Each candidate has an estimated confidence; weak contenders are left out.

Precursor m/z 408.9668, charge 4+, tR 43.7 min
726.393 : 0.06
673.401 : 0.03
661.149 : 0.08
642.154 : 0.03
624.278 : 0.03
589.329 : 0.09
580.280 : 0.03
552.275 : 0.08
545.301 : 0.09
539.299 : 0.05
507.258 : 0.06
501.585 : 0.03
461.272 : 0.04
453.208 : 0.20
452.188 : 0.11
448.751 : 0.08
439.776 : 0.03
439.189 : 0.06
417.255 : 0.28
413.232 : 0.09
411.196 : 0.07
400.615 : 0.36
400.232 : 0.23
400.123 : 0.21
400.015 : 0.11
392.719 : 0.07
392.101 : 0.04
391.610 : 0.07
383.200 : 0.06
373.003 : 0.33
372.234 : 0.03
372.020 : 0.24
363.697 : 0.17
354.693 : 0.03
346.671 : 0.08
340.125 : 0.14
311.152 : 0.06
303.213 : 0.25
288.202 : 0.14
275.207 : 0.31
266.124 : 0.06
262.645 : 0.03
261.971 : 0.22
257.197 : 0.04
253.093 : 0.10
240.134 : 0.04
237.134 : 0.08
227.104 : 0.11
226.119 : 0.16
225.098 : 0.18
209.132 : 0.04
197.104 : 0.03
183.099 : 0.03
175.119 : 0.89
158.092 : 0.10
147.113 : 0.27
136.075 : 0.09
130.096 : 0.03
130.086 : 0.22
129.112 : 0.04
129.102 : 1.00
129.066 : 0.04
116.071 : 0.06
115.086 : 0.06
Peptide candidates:
* LSHDVNAAVHQADKK (near certain, 99%)
Mods: none
Theoretical neutral mass: 1631.8380 Da
Mass error: +0.1 ppm
Bonds covered: 10 of 14
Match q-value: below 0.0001
Observed mass: 1631.838 Da
Order taken from the database: S2-D4, N6-A7, A12-D13
What each peak is: 129.102 (y1-H2O); 130.086 (y1-NH3); 147.113 (y1); 257.197 (y2-H2O); 275.207 (y2); 340.125 (int. SHD); 354.693 (y6-H2O++); 363.697 (y6++); 413.232 (y7++); 448.751 (y8++); 452.188 (int. HQAD); 453.208 (b4); 461.272 (y4); 507.258 (y14+++); 552.275 (b5); 589.329 (y5); 726.393 (y6)

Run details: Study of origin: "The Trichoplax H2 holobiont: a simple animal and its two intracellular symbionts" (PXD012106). The sample is from Trichoplax sp. H2. Experimental condition: material: whole animals. Protease used: trypsin. MS2 spectra: HCD, acquired on Q Exactive.